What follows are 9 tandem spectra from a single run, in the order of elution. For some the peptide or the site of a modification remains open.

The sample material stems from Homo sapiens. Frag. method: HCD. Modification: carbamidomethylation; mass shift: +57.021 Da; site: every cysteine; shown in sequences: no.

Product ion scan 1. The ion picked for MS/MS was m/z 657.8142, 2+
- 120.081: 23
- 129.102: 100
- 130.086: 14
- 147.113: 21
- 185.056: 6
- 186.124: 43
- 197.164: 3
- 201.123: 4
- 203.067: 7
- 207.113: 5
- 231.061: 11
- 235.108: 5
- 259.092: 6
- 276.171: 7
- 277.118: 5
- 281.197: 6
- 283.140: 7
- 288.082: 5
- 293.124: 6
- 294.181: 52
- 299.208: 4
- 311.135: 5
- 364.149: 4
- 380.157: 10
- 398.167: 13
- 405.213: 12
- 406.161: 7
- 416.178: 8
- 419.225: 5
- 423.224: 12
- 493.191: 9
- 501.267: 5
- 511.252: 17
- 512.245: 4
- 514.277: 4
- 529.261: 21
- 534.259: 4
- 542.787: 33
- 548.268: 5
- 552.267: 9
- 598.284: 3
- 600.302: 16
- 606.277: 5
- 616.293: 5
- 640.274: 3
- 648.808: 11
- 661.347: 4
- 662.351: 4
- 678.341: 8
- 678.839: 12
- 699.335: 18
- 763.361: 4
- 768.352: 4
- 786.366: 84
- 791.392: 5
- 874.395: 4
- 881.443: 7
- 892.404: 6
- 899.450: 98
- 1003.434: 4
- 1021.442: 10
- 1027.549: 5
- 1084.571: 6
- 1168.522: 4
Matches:
* DDGKLSFEEFK [0.99]
From protein: N-terminal EF-hand calcium-binding protein 1 (NECAB1, Q8N987) | Location: 42-52 | Measured neutral mass: 1313.614 Da
Matched peaks:
y1-H2O+	129.102
y7+	899.450
y6+	786.366
y2+	294.181
internal-GK	186.124
y9++	542.787
immonium F	120.081
b5+	529.261
y1+	147.113
y5+	699.335
b5-H2O+	511.252
y10++	600.302
y1-NH3+	130.086
b4-H2O+	398.167
y3+	423.224
y3-H2O+	405.213
precursor-H2O++	648.808
b2+	231.061
b9+	1021.442
y4+	552.267
internal-SFEE	493.191
b4+	416.178
a2+	203.067
y7-H2O+	881.443
y2-H2O+	276.171
internal-FEE	406.161
y9+	1084.571
b8+	892.404
internal-EE	259.092
internal-SF	235.108
b6+	616.293
internal-SF-CO	207.113
internal-FE	277.118
b3+	288.082
y8+	1027.549
a5+	501.267
internal-SFE	364.149
b8-H2O+	874.395
b9-H2O+	1003.434
internal-GKL	299.208
b10+	1168.522
internal-LS	201.123
y6-H2O+	768.352
b7+	763.361
y8++	514.277
y4-H2O+	534.259
b6-H2O+	598.284

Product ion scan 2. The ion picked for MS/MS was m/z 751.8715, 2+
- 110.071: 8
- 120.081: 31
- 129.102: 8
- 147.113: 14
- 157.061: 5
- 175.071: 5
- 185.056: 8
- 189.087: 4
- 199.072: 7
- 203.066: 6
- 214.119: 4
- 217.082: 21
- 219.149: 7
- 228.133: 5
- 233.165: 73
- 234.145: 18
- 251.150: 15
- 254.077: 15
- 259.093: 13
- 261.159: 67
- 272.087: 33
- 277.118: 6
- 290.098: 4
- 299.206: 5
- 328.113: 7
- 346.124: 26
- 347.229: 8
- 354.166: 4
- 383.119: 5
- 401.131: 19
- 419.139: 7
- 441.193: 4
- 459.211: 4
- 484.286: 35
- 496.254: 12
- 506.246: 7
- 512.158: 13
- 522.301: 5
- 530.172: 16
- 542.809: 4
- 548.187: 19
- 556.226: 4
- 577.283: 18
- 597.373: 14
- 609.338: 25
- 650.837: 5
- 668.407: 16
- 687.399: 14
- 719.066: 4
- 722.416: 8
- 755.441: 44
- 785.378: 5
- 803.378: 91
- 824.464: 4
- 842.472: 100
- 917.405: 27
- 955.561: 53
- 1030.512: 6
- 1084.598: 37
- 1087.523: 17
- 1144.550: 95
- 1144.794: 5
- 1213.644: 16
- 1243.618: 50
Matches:
* N(deam)SSEELSSALHLSK [0.99]
From protein: N-terminal EF-hand calcium-binding protein 1 (NECAB1, Q8N987) | Location: 13-26 | Measured neutral mass: 1501.728 Da
Matched peaks:
y8+	842.472
y9+	955.561
y7+	755.441
y10+	1084.598
y4+	484.286
b3-H2O+	272.087
internal-SEE	346.124
internal-SE	217.082
b4-H2O+	401.131
b5+	548.187
y2+	234.145
y11+	1213.644
b5-H2O+	530.172
y6+	668.407
internal-LH	251.150
y5+	597.373
y1+	147.113
internal-EE	259.093
y3+	347.229
immonium H	110.071
y1-H2O+	129.102
b2-H2O+	185.056
internal-SE-H2O	199.072
internal-SEE-H2O	328.113
b4+	419.139
b2+	203.066
y12++	650.837
a2+	175.071
internal-SE-CO	189.087
y10++	542.809
b3+	290.098
internal-SEEL	459.211
y8-H2O+	824.464

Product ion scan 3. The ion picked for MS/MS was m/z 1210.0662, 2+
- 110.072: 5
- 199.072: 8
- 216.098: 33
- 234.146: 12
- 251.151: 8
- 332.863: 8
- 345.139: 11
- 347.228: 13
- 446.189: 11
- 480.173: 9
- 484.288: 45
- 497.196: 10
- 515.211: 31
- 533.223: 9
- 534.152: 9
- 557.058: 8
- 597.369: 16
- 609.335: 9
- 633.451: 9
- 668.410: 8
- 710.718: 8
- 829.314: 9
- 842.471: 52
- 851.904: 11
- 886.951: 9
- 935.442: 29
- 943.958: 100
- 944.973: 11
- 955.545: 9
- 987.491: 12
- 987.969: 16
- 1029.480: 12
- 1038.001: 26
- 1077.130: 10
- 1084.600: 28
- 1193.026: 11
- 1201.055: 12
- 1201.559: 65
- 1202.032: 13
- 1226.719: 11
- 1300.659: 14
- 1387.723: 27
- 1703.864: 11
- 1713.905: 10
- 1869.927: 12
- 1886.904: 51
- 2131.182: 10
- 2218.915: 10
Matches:
* SQETSPSSNNSSEELSSALHLSK [0.99]
From protein: N-terminal EF-hand calcium-binding protein 1 (NECAB1, Q8N987) | Location: 4-26 | Measured neutral mass: 2418.118 Da
Matched peaks:
y18++	943.958
precursor-NH3++	1201.559
y8+	842.471
y18+	1886.904
y4+	484.288
b2+	216.098
b5-H2O+	515.211
y18-NH3++	935.442
y10+	1084.600
y13+	1387.723
y20++	1038.001
y5+	597.369
y12+	1300.659
y3+	347.228
y20-NH3++	1029.480
y2+	234.146
precursor-H2O++	1201.055
y19++	987.491
y16++	851.904
b3+	345.139
b4+	446.189
b5+	533.223
y9+	955.545
y6+	668.410
internal-LH	251.151
b2-NH3+	199.072
immonium H	110.072

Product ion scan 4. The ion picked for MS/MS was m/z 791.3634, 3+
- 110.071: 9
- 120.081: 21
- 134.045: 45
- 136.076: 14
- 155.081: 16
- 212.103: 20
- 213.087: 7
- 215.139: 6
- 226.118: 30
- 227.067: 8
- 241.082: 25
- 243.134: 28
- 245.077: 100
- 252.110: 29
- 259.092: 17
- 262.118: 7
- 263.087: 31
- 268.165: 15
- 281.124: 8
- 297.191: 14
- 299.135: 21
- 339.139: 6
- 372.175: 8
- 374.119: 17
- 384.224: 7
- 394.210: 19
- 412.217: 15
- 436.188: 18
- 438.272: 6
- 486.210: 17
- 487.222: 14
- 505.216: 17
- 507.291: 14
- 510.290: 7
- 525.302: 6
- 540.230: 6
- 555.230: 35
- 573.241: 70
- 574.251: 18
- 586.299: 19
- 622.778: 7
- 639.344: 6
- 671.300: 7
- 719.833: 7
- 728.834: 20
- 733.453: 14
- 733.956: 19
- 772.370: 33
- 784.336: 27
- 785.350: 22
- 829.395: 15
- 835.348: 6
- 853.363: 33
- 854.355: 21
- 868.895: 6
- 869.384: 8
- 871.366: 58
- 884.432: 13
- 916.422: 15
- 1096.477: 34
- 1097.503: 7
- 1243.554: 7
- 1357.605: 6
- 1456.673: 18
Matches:
* HNSFSPNSPQFNVSGPGLLEED [0.99]
From protein: N-terminal EF-hand calcium-binding protein 1 (NECAB1, Q8N987) | Location: 190-211 | Measured neutral mass: 2371.068 Da
Matched peaks:
y2-H2O+	245.077
b5+	573.241
b8+	871.366
y1+	134.045
b5-H2O+	555.230
b10+	1096.477
y7+	772.370
b8-H2O+	853.363
y2+	263.087
internal-PQ	226.118
b2+	252.110
internal-LE	243.134
b7+	784.336
internal-EE-H2O	241.082
precursor-H2O+++	785.350
internal-SPN	299.135
immonium F	120.081
b8-NH3+	854.355
internal-PN	212.103
b13++	728.834
internal-PQFNV	586.299
b13+	1456.673
b8++	436.188
internal-EE	259.092
b4+	486.210
y4+	505.216
y3-H2O+	374.119
internal-GP	155.081
y8+	829.395
y9+	916.422
internal-PGL	268.165
immonium H	110.071
b17-NH3++	869.384
internal-SPN-H2O	281.124
internal-LEE	372.175
internal-PGLLE	510.290
b11+	1243.554
b13-H2O++	719.833
internal-FN	262.118
b12+	1357.605
b3+	339.139
b10-NH3++	540.230
internal-LE-CO	215.139
b17-H2O++	868.895

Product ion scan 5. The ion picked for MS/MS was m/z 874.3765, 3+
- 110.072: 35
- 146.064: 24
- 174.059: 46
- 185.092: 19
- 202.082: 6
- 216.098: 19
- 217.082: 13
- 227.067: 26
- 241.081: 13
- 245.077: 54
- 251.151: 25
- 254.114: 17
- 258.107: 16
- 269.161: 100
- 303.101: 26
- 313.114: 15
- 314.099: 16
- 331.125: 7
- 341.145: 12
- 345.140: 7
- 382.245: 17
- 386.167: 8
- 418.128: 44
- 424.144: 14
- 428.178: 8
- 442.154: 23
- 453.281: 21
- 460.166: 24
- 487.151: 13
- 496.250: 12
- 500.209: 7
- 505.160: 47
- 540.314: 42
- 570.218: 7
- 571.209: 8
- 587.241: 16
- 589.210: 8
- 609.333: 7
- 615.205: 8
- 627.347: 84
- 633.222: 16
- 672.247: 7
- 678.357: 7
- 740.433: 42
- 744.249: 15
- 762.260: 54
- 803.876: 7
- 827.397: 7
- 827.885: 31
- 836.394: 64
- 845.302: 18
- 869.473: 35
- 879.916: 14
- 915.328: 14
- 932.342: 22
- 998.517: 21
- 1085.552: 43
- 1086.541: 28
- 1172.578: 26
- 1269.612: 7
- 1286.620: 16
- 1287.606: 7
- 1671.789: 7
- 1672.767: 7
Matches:
* (ac)-MEDSQETSPSSNNSSEELSSALHL [0.99]
From protein: N-terminal EF-hand calcium-binding protein 1 (NECAB1, Q8N987) | Location: 1-24 | Measured neutral mass: 2620.108 Da
Matched peaks:
y2+	269.161
y6+	627.347
y16++	836.394
internal-ED	245.077
b6+	762.260
b4+	505.160
b1+	174.059
b3+	418.128
y10+	1085.552
y5+	540.314
y7+	740.433
y8+	869.473
immonium H	110.072
y16-NH3++	827.885
b2+	303.101
y11+	1172.578
internal-ED-H2O	227.067
y2-H2O+	251.151
internal-EDSQ	460.166
a1+	146.064
y9+	998.517
y4+	453.281
internal-SQ	216.098
internal-SP	185.092
b7-H2O+	845.302
y3+	382.245
internal-QE	258.107
internal-PSSNNS	587.241
b5+	633.222
y12+	1286.620
internal-DSQ-H2O	313.114
b6-H2O+	744.249
y17++	879.916
internal-SE	217.082
b4-H2O+	487.151
internal-PSSN	386.167
b5-H2O+	615.205
y6-H2O+	609.333
internal-PSSNN	500.209
internal-SQE	345.140
y16-H2O++	827.397
y16+	1671.789
internal-DSQ	331.125
internal-SN	202.082

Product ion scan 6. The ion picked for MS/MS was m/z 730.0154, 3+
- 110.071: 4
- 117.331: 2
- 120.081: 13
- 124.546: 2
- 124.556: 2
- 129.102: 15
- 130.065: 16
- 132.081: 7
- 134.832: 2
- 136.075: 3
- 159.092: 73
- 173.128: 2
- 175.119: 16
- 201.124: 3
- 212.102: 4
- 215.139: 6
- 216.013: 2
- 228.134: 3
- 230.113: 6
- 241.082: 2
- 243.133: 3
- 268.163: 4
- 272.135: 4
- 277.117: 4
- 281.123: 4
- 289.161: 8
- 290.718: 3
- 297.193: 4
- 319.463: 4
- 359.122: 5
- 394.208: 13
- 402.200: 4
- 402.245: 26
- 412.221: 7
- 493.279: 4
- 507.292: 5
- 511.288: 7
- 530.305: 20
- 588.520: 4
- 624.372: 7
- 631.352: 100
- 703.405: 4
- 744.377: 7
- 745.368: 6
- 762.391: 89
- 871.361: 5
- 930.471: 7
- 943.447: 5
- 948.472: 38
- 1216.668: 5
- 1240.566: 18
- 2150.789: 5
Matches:
* VSGPGLLEEDN(deam)QWMTQINR [0.55]
* VSGPGLLEEDNQ(deam)WMTQINR [0.40]
The doubt is over which residue is modified.
From protein: N-terminal EF-hand calcium-binding protein 1 (NECAB1, Q8N987) | Location: 202-220 | Measured neutral mass: 2187.024 Da
Matched peaks (best match):
y5+	631.352
y6+	762.391
immonium W	159.092
y7+	948.472
y3+	402.245
y4+	530.305
b12+	1240.566
y1+	175.119
y2+	289.161
b7+	624.372
y6-H2O+	744.377
b6+	511.288
internal-TQ	230.113
internal-LE-CO	215.139
y6-NH3+	745.368
internal-DN(deam)Q	359.122
y2-NH3+	272.135
internal-PGL	268.163
b6-H2O+	493.279
internal-GPG	212.102
internal-LE	243.133
internal-IN	228.134

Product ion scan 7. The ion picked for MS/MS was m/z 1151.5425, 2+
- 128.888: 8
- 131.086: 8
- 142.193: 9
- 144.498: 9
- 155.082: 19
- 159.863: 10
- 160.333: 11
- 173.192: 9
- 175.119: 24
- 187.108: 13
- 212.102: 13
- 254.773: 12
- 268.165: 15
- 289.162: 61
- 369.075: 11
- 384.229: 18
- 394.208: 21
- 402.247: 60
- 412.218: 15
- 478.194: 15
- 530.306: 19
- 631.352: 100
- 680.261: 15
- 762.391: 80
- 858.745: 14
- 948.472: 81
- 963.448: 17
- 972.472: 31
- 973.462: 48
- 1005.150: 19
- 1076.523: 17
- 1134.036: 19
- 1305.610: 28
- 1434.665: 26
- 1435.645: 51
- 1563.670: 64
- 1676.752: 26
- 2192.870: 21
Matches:
* N(deam)VSGPGLLEEDNQWMTQINR [0.98]
From protein: N-terminal EF-hand calcium-binding protein 1 (NECAB1, Q8N987) | Location: 201-220 | Measured neutral mass: 2301.070 Da
Matched peaks:
y5+	631.352
y7+	948.472
y6+	762.391
y12+	1563.670
y2+	289.162
y3+	402.247
y16++	972.472
y10+	1305.610
y13+	1676.752
y11+	1434.665
y1+	175.119
internal-GP	155.082
y4+	530.306
y8+	1076.523
y16-H2O++	963.448
internal-PGL	268.165
internal-GPG	212.102
a2+	187.108

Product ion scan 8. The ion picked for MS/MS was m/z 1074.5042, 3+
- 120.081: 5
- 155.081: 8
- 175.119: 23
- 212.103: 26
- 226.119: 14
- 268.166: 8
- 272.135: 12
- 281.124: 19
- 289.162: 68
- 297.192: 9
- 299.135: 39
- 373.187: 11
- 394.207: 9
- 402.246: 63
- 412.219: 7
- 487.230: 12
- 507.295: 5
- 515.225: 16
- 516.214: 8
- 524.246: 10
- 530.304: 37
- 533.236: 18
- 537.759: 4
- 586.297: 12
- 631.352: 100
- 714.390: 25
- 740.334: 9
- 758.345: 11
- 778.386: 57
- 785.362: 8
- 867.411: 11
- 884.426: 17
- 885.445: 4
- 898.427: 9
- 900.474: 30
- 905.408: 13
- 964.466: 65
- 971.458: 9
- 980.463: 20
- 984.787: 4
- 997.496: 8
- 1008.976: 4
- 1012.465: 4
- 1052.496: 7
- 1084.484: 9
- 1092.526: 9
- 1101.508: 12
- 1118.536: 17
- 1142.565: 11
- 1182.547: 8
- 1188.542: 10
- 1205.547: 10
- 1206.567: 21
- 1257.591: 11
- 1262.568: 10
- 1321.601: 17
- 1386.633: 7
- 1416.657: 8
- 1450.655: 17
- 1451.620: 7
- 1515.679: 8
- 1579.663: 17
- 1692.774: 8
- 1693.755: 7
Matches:
* FSPNSPQFNVSGPGLLEEDNQWM(ox)TQINR [0.99]
From protein: N-terminal EF-hand calcium-binding protein 1 (NECAB1, Q8N987) | Location: 193-220 | Measured neutral mass: 3220.491 Da
Matched peaks:
y5+	631.352
y2+	289.162
y7+	964.466
y3+	402.246
y6+	778.386
internal-SPN	299.135
y4+	530.304
y7-CH4SO+	900.474
internal-PN	212.103
y6-CH4SO+	714.390
y1+	175.119
y9+	1206.567
y16++	980.463
internal-SPN-H2O	281.124
b5+	533.236
y11+	1450.655
y12+	1579.663
b10+	1118.536
y10+	1321.601
b5-H2O+	515.225
internal-PQ	226.119
b8+	905.408
b10-NH3+	1101.508
internal-PQFNV	586.297
internal-PQFN	487.230
y2-NH3+	272.135
y9-CH4SO+	1142.565
y10-CH4SO+	1257.591
internal-PQF	373.187
b7+	758.345
internal-PNSPQ	524.246
b11-NH3+	1188.542
b11+	1205.547
b12+	1262.568
y16-H2O++	971.458
y8+	1092.526
b7-H2O+	740.334
internal-GP	155.081
internal-PGL	268.166
y13+	1692.774
b14+	1416.657
y12-CH4SO+	1515.679
b5-NH3+	516.214
y11-CH4SO+	1386.633
y18++	1052.496
immonium F	120.081
y17++	1008.976
y8-H2O++	537.759

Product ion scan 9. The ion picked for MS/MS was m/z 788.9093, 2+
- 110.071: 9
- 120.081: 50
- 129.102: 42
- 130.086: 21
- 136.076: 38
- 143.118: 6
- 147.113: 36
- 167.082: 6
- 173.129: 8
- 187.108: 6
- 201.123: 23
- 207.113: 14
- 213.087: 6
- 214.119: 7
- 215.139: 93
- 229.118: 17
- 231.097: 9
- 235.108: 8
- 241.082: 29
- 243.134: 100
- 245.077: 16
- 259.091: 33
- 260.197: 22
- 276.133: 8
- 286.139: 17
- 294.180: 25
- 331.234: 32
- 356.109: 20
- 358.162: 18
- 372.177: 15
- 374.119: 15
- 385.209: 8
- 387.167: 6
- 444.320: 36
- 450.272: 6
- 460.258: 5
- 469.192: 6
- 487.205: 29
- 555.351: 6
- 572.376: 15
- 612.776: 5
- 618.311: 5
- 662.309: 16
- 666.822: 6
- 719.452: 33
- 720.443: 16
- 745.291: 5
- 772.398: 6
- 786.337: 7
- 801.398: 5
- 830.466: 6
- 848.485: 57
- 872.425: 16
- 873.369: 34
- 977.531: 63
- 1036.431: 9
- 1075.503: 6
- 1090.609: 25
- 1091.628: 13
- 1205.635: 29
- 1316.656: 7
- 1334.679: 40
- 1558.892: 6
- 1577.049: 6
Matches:
* IEEDLEEFQLALK [0.99]
From protein: N-terminal EF-hand calcium-binding protein 1 (NECAB1, Q8N987) | Location: 261-273 | Measured neutral mass: 1575.804 Da
Matched peaks:
b2+	243.134
a2+	215.139
y8+	977.531
y7+	848.485
immonium F	120.081
y1-H2O+	129.102
y11+	1334.679
y4+	444.320
y1+	147.113
internal-EE	259.091
y6+	719.452
y3+	331.234
y10+	1205.635
internal-EE-H2O	241.082
b4+	487.205
y9+	1090.609
internal-DL-CO	201.123
y2+	260.197
y1-NH3+	130.086
internal-EED-H2O	356.109
internal-EDL	358.162
internal-DL	229.118
internal-ED	245.077
internal-EED	374.119
b3+	372.177
y5+	572.376
internal-EE-CO	231.097
internal-FQ	276.133
y11-H2O+	1316.656
y7-H2O+	830.466
y5-NH3+	555.351
b4-H2O+	469.192
internal-FQLA	460.258